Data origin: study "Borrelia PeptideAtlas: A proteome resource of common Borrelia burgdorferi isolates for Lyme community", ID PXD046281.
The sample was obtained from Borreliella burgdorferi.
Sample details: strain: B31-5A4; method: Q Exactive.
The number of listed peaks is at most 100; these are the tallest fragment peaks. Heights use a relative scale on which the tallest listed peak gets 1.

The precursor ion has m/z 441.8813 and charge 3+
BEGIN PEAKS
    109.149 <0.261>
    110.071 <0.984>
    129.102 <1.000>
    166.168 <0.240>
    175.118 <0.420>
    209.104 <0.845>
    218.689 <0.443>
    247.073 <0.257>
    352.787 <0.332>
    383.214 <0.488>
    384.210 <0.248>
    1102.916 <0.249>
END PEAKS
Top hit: unknown
Observed mass: 1322.622 Da